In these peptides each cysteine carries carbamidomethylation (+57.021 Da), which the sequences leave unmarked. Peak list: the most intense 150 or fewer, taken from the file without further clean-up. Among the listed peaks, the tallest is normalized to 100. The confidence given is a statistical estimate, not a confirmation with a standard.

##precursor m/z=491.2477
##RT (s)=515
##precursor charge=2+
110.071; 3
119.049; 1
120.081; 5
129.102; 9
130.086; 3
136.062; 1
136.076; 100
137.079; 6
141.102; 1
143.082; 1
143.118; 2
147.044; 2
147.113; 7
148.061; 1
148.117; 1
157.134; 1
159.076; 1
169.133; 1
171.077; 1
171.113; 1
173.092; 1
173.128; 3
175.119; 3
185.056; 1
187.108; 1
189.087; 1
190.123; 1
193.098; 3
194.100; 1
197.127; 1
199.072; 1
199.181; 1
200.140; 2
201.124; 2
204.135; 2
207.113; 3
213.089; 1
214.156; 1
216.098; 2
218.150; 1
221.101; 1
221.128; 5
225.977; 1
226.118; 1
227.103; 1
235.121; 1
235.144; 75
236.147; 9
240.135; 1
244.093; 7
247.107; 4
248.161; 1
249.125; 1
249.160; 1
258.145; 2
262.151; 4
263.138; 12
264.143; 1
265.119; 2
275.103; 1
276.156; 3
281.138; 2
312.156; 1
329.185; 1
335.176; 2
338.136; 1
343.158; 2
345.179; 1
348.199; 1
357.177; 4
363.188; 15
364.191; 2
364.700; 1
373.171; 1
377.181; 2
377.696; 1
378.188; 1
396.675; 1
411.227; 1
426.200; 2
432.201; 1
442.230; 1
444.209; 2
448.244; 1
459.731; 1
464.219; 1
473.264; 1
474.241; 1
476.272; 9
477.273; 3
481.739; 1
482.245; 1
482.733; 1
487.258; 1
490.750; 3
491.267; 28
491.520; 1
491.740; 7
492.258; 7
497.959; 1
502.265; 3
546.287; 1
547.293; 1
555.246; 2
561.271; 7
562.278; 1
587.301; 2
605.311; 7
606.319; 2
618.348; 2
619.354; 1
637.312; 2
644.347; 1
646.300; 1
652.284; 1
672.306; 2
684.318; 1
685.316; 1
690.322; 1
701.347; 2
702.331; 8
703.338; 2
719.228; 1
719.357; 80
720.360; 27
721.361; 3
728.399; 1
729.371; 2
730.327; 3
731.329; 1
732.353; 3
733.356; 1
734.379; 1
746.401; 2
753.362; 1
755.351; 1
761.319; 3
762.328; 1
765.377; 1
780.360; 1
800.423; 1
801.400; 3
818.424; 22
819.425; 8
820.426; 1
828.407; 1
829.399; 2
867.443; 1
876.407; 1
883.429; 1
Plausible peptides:
- YVNELSEK	0.99
Modified residues: none
Precursor error: -0.6 ppm
Explained intensity: 70%
Neutral mass: 980.481 Da
Order taken from the database: none
Peak annotations: immonium Y = 136.076, y6+ = 719.357, a2+ = 235.144, y6+ isotope = 720.360, y7+ = 818.424, y3+ = 363.188, b2+ = 263.138, y1-H2O+ = 129.102, y4+ = 476.272, a2+ isotope = 236.147, y6-NH3+ = 702.331, y7+ isotope = 819.425, int(NE) = 244.093, y5+ = 605.311, y1+ = 147.113, immonium Y isotope = 137.079, int(NEL) = 357.177, int(LS-CO) = 173.128, y1-NH3+ = 130.086, y6+ 2nd isotope = 721.361, y7-NH3+ = 801.400, y2+ = 276.156, y4+ isotope = 477.273, y6-H2O+ = 701.347, y5-H2O+ = 587.301, y2-H2O+ = 258.145, int(NE-CO) = 216.098, int(NELS) = 444.209, y6-NH3+ isotope = 703.338, int(VNE) = 343.158, b3+ = 377.181, y5+ isotope = 606.319, y3+ isotope = 364.191, int(LS) = 201.124, b2+ isotope = 264.143, y3-H2O+ = 345.179, parent-H2O++ = 482.245, b3+ isotope = 378.188, y7+ 2nd isotope = 820.426, y7-H2O+ = 800.423, parent-NH3++ = 482.733, y1+ isotope = 148.117

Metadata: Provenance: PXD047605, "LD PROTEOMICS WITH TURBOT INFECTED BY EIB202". The biological source of the sample is Scophthalmus maximus. The sample: material: liver lipid droplets; time: 48 hours post-injection; treatment: PBS injection (control). Digestion was done with trypsin. Acquired on Q Exactive HF with HCD.